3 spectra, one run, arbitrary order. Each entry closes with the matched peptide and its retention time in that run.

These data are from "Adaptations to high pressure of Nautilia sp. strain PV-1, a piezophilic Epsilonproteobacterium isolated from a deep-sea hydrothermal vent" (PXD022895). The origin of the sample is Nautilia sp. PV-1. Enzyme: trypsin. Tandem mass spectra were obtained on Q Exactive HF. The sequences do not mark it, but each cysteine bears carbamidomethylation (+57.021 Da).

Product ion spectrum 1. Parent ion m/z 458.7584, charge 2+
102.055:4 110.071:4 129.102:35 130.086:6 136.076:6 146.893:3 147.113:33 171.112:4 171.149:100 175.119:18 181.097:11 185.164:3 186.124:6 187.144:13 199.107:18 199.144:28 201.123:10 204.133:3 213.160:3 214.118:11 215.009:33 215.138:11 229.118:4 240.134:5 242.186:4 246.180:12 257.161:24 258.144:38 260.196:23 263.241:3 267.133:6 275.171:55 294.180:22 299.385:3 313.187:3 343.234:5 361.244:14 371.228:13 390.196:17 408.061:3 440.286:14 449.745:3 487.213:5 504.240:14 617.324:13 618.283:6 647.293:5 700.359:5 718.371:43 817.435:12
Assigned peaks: 147.113 = y1 +K, 275.171 = y2 +Q, 390.196 = y3 +N(+0.98), 504.240 = y4 +N, 617.324 = y5 +L, 718.371 = y6 +T, 817.435 = y7 +V, 199.144 = b2 +VV, 129.102 = y1-H2O, 130.086 = y1-NH3, 257.161 = y2-H2O, 258.144 = y2-NH3, 487.213 = y4-NH3, 700.359 = y6-H2O, 171.149 = a2, 187.144 = int(TL-CO), 201.123 = int(VT), 215.138 = int(TL)
Putative peptide: VVTLNN(+0.98)QK
Confidence in the match: 0.99
Close rivals: none
tR = 36.6 min

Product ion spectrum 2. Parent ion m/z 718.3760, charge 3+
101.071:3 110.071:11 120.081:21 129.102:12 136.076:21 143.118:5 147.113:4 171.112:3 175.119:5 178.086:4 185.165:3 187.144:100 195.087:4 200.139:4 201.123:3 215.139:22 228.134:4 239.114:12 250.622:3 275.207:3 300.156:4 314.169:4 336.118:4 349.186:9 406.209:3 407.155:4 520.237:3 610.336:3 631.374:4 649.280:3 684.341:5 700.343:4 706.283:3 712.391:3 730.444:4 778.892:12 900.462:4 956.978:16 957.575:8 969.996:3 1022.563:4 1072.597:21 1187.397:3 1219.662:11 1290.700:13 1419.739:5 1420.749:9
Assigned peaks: 147.113 = y1 +K, 275.207 = y2 +K, 631.374 = y5 +ENL, 730.444 = y6 +V, 957.575 = y8 +NL, 1072.597 = y9 +N(+0.98), 1219.662 = y10 +F, 610.336 = y10^2, 1290.700 = y11 +A, 1419.739 = y12 +E, 969.996 = y17^2, 215.139 = b2 +TI, 129.102 = y1-H2O, 187.144 = a2, 143.118 = int(GL-CO), 171.112 = int(GL), 200.139 = int(NL-CO), 228.134 = int(NL), 300.156 = int(IAD), 314.169 = int(LEA), 336.118 = int(DYG), 407.155 = int(ADYG), 120.081 = Imm-F, 136.076 = Imm-Y
Putative peptide: TIADYGLEAFN(+0.98)NLVENLKK
Confidence in the match: 0.95
Close rivals: none
tR = 133.5 min

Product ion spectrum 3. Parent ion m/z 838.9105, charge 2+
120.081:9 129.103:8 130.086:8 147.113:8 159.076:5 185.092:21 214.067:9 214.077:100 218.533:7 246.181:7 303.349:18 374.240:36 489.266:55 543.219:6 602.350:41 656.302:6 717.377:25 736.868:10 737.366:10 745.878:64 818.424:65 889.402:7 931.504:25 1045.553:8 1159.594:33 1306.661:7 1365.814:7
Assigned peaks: 147.113 = y1 +K, 246.181 = y2 +V, 374.240 = y4 +GA, 489.266 = y5 +N(+0.98), 602.350 = y6 +I, 717.377 = y7 +D, 818.424 = y8 +T, 931.504 = y9 +L, 1045.553 = y10 +N, 1159.594 = y11 +N, 1306.661 = y12 +F, 745.878 = y14^2 +PS, 129.103 = y1-H2O, 130.086 = y1-NH3, 736.868 = y14-H2O^2, 737.366 = y14-NH3^2, 159.076 = a2, 185.092 = int(PS), 120.081 = Imm-F
Putative peptide: GEPSFNNLTDIN(+0.98)GAVK
Confidence in the match: 0.99
Close rivals: none
tR = 109.5 min